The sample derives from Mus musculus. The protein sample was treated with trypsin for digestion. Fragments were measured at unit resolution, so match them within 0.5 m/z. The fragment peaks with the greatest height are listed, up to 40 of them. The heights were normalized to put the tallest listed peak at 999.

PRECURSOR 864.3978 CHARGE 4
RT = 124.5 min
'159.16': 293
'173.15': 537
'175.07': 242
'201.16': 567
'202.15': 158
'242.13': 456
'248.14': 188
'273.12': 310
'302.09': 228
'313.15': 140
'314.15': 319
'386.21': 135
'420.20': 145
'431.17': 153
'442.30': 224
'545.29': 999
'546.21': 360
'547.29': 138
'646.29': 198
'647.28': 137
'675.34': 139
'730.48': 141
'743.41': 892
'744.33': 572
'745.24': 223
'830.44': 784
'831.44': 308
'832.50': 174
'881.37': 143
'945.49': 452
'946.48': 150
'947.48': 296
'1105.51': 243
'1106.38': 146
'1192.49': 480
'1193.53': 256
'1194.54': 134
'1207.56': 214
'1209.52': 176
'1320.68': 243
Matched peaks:
175.07 y1 +R
545.29 y4 +PC[Carbamidomethyl]L
273.12 y4++
646.29 y5 +T
743.41 y6 +P
830.44 y7 +S
945.49 y8 +D
1105.51 y9 +C[Carbamidomethyl]
1192.49 y10 +S
201.16 b2 +SL
314.15 b3 +L
442.30 b4 +Q
881.37 b17++
431.17 y3-NH3
173.15 a2
159.16 imm W
546.21 y4 M+1
831.44 y7 M+1
946.48 y8 M+1
1106.38 y9 M+1
1193.53 y10 M+1
Top candidate: SLLQPSKFGGTIC[Carbamidomethyl]SGDIWDEASC[Carbamidomethyl]DSPTPC[Carbamidomethyl]LR [90%]
PTMs: carbamidomethylation on C13, carbamidomethylation on C23 and carbamidomethylation on C29
Chemical formula: C146H228N40O51S3
Calculated monoisotopic mass: 3453.5639 Da
Matched intensity: 67%
Source protein: Complement component C8 alpha chain (C8a, Q8K182)
Protein positions: 62-92